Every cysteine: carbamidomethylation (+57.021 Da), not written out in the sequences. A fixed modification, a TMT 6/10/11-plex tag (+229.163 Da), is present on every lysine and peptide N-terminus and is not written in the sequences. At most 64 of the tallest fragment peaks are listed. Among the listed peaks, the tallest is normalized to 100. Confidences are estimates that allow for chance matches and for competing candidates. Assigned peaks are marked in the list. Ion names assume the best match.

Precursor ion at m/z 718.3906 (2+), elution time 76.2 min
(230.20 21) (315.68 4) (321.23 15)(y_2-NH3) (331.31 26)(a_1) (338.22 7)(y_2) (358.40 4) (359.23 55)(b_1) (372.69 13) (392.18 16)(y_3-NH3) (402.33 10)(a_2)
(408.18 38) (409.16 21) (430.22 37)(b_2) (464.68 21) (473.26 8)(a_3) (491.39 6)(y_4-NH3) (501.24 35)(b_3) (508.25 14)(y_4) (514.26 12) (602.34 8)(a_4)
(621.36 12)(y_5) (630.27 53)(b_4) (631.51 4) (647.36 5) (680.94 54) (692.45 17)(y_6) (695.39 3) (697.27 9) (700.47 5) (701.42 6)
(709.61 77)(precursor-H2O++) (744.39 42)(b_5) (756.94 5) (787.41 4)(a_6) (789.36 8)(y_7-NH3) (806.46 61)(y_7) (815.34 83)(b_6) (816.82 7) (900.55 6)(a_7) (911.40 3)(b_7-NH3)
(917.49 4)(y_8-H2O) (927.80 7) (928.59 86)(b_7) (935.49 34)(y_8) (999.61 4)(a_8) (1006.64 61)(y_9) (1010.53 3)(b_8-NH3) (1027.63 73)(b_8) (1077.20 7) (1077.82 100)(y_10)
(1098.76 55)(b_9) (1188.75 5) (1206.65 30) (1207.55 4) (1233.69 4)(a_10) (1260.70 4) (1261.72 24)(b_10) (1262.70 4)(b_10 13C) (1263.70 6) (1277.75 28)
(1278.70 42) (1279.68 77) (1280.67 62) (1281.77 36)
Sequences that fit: {"EAAENALVAYR": "99%"}
Formula: C60[13C]4H103N16[15N]O20
Monoisotopic mass: 1434.7670 Da
Precursor mass error: -0.2 ppm
Matched intensity: 66%
Bond coverage: 10 of 10
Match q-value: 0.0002
Neutral mass: 1434.767 Da

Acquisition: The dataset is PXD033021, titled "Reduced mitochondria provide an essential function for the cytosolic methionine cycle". Species: Paratrimastix pyriformis. Experimental condition: material: cells; tmt channels: differential centrifugation subcellular fractions (LOPIT). Proteins were subjected to digestion with trypsin. Spectra from Orbitrap Fusion, fragmentation method CID. Fragments were measured at unit resolution, so match them within 0.5 m/z.